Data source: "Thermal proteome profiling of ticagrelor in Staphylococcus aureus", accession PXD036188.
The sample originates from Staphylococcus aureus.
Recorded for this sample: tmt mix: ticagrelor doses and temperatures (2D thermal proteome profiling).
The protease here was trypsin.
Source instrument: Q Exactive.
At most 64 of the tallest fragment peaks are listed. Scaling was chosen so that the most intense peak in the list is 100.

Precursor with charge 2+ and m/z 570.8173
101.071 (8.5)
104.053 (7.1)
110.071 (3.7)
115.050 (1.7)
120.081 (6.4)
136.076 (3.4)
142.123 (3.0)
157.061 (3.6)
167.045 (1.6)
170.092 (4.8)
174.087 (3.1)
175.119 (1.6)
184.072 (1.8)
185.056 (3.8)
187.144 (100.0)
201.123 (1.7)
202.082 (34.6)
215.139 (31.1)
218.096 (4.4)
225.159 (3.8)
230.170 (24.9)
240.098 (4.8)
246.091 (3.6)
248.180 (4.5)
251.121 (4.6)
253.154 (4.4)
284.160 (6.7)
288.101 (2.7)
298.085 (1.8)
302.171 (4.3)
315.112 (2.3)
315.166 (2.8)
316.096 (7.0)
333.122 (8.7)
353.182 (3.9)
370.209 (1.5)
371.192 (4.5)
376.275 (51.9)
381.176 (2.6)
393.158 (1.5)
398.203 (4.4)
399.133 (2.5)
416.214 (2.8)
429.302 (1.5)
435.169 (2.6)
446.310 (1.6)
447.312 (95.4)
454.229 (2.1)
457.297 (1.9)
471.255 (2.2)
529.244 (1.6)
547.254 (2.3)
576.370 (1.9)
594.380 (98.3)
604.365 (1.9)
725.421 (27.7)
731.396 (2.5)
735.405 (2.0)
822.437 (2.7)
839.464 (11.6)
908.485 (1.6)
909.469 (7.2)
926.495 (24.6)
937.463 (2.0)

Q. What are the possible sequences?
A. TLSNMFAK[+229.1629]
Probability correct: 99%

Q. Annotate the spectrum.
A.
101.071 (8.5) none
104.053 (7.1) imm M
110.071 (3.7) none
115.050 (1.7) none
120.081 (6.4) imm F
136.076 (3.4) none
142.123 (3.0) none
157.061 (3.6) none
167.045 (1.6) none
170.092 (4.8) none
174.087 (3.1) int SN-CO
175.119 (1.6) none
184.072 (1.8) int SN-H2O
185.056 (3.8) none
187.144 (100.0) a2
201.123 (1.7) int LS
202.082 (34.6) int SN
215.139 (31.1) b2
218.096 (4.4) int NM-CO
225.159 (3.8) none
230.170 (24.9) cleaved tag
240.098 (4.8) none
246.091 (3.6) int NM
248.180 (4.5) none
251.121 (4.6) none
253.154 (4.4) none
284.160 (6.7) b3-H2O
288.101 (2.7) none
298.085 (1.8) none
302.171 (4.3) b3
315.112 (2.3) int SNM-H2O
315.166 (2.8) int LSN
316.096 (7.0) none
333.122 (8.7) int SNM
353.182 (3.9) none
370.209 (1.5) none
371.192 (4.5) none
376.275 (51.9) y1
381.176 (2.6) none
393.158 (1.5) int NMF
398.203 (4.4) b4-H2O
399.133 (2.5) none
416.214 (2.8) b4
429.302 (1.5) y2-H2O
435.169 (2.6) none
446.310 (1.6) none
447.312 (95.4) y2
454.229 (2.1) none
457.297 (1.9) none
471.255 (2.2) none
529.244 (1.6) b5-H2O
547.254 (2.3) b5
576.370 (1.9) y3-H2O
594.380 (98.3) y3
604.365 (1.9) none
725.421 (27.7) y4
731.396 (2.5) none
735.405 (2.0) none
822.437 (2.7) y5-NH3
839.464 (11.6) y5
908.485 (1.6) y6-H2O
909.469 (7.2) y6-NH3
926.495 (24.6) y6
937.463 (2.0) none

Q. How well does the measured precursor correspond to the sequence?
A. The expected m/z is 570.8179, making the error -1.0 ppm.